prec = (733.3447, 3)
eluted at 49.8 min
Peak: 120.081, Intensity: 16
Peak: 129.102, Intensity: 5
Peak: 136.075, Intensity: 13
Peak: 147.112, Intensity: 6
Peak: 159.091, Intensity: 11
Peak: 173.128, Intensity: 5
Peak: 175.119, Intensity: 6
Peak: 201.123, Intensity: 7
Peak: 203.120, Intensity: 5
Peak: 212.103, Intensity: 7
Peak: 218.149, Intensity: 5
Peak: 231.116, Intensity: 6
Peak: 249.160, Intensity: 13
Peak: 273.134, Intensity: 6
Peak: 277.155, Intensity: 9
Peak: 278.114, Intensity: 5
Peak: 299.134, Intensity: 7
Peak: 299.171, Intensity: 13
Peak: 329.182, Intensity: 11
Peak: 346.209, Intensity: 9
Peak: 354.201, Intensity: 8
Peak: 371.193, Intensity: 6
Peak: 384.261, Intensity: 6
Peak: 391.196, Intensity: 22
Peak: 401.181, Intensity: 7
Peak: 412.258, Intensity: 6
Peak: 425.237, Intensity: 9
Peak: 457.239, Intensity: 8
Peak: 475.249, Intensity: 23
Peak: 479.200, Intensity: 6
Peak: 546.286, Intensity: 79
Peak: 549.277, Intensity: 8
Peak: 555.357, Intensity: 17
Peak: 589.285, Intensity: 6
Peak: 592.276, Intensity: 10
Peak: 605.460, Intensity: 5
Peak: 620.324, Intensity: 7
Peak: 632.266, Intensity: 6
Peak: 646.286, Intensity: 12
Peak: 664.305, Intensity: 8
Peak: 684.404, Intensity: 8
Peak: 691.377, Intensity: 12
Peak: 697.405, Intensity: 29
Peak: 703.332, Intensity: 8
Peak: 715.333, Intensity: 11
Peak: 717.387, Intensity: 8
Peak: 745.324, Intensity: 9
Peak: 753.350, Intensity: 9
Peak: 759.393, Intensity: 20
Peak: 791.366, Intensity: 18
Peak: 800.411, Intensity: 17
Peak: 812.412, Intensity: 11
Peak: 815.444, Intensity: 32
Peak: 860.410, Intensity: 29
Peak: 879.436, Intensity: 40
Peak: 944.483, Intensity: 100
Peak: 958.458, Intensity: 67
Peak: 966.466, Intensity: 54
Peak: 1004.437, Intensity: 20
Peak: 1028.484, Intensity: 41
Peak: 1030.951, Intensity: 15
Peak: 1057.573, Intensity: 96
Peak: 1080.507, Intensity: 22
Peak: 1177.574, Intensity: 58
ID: LYNWSIEDPNSFWAEQAK
Confidence: firm, 99%
Elemental formula: C102H140N24O31 | Theoretical neutral mass: 2197.0116 Da | Measured neutral mass: 2197.012 Da | Order not shown by the fragments: L1-Y2, W4-S5, I6-D8, F12-W13
Peak annotations:
  120.08 imm. F
  129.10 y1-18
  136.08 imm. Y
  147.11 y1
  159.09 imm. W
  201.12 y2-17
  212.10 int. PN
  218.15 y2
  249.16 a2
  277.16 b2
  278.11 int. YN
  299.13 int. PNS
  329.18 y3-17
  346.21 y3
  391.20 b3
  457.24 y4-18
  475.25 y4
  546.29 y5
  589.29 y10^2+
  664.31 b5
  715.33 y6-17
  879.44 y7
  966.47 y8
  1004.44 b8-17
  1080.51 y9

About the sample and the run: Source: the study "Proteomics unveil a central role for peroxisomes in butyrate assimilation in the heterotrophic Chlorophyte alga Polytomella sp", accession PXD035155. The sample is from Polytomella sp. SAG 198.80. Sample details: strain: SAG 198.80; material: cells; medium: HAP medium with acetate (1 gC/L); time: exponential growth phase. Peptides were generated by digestion with trypsin. Instrument used: Q Exactive HF.